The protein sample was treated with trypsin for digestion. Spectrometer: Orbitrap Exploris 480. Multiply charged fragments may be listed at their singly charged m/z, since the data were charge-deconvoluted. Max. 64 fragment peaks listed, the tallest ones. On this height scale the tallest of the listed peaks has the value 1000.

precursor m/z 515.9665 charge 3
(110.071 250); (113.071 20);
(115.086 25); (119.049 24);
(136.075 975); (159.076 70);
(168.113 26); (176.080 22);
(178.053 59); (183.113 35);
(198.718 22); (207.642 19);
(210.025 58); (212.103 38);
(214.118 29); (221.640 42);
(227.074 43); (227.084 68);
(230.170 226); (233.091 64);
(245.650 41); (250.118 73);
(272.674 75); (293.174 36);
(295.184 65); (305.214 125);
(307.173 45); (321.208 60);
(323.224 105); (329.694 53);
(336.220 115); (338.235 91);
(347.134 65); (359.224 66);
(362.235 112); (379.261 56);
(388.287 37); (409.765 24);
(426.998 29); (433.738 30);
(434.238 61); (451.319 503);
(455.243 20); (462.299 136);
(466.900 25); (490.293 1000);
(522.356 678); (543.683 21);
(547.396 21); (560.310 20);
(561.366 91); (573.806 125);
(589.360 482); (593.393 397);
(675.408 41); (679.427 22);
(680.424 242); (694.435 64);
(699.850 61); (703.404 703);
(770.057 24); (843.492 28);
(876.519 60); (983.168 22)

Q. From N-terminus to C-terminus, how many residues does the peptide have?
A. Peptide length = 9 residues.

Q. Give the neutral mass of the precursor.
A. That works out to 1544.878 Da: (m/z − 1.00728) × 3.

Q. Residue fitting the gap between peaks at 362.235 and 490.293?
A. The gap equals 128.058 and corresponds to glutamine (Q), which has a residue mass of 128.059.

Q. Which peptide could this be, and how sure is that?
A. [TMTpro]-GQVNYSAAK[TMTpro] (99%)

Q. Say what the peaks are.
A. 136.075 = imm(Y); 159.076 = internal-SA; 214.118 = internal-VN; 305.214 = cleaved tag; 362.235 = b1; 451.319 = y1; 462.299 = a2; 490.293 = b2; 522.356 = y2; 561.366 = a3; 589.360 = b3; 593.393 = y3; 675.408 = a4; 680.424 = y4; 703.404 = b4; 843.492 = y5